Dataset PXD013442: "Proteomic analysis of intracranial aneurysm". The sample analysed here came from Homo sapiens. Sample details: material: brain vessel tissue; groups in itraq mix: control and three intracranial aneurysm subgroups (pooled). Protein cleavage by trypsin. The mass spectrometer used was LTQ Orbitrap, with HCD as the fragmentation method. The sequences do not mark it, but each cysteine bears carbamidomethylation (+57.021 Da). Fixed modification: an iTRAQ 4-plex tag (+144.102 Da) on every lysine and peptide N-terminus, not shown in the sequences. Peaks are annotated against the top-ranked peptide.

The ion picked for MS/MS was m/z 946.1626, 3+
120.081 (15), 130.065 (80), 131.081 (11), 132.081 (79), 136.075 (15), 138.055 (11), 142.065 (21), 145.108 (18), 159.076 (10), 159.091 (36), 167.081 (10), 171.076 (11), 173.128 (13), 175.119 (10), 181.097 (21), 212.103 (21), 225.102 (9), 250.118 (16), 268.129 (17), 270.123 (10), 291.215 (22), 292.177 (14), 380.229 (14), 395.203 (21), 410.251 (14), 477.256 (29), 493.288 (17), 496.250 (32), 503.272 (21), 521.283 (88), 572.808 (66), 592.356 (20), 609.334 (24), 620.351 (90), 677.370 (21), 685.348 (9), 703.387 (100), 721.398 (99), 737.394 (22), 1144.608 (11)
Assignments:
120.081	F immonium
131.081	internal SA-28
136.075	Y immonium
145.108	tag ion
159.076	internal SA
159.091	W immonium
175.119	y1
212.103	internal PN
292.177	b1
395.203	y3
493.288	a3
496.250	y4
503.272	b3-18
521.283	b3
572.808	y10^2
592.356	a4
609.334	y5
620.351	b4
703.387	b5-18
721.398	b5
737.394	y6
1144.608	y10
Putative peptide: FTQVTPTSLSAQWTPPNVQLTGYR [90%]
Formula: C126[13C]3H198N33[15N]O38; Calculated monoisotopic mass: 2835.4677 Da; Intensity explained: 65%; From protein: Fibronectin (FN1, P02751); Position in protein: 1821-1844; Neutral mass: 2835.466 Da